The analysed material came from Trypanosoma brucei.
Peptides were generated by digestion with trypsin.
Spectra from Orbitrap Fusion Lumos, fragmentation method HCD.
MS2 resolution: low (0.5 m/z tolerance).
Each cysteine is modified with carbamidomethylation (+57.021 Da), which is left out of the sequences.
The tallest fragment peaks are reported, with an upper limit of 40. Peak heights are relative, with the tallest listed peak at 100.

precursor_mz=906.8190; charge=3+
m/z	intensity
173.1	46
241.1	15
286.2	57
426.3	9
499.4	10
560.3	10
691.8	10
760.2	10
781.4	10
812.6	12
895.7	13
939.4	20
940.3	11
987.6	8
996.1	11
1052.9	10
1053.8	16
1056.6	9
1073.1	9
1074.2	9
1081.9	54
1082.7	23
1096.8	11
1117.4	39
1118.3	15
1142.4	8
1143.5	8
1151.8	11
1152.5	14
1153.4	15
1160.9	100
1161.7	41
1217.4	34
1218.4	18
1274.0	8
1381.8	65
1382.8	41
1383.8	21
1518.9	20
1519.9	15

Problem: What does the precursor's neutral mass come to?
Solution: In daltons, 2717.435, from (m/z − 1.00728) × 3.

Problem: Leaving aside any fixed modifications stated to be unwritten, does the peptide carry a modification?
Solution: No, there is none to report.

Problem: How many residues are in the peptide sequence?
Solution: Residues: 26.

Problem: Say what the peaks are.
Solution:
- 499.4: y4
- 812.6: y7
- 1056.6: y9
- 1381.8: y12
- 691.8: y12(2+)
- 1518.9: y13
- 760.2: y13(2+)
- 895.7: y16(2+)
- 939.4: y17(2+)
- 996.1: y18(2+)
- 1052.9: y19(2+)
- 1081.9: y20(2+)
- 1117.4: y21(2+)
- 1160.9: y22(2+)
- 1217.4: y23(2+)
- 1274.0: y24(2+)
- 173.1: b2
- 286.2: b3
- 1151.8: y22-18(2+)
- 1382.8: y12 isotope
- 1519.9: y13 isotope

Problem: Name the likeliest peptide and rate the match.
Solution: TALLSAGNNSGTIHPVELMNAQPVRK
Certainty: almost certain

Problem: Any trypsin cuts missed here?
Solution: Missed cleavages: 1; C-terminal to R25.

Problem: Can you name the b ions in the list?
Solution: b2 and b3.

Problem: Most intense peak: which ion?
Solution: m/z 1160.9 represents y22(2+), namely the last 22 residues (SAGNNSGTIHPVELMNAQPVRK), charge 2+.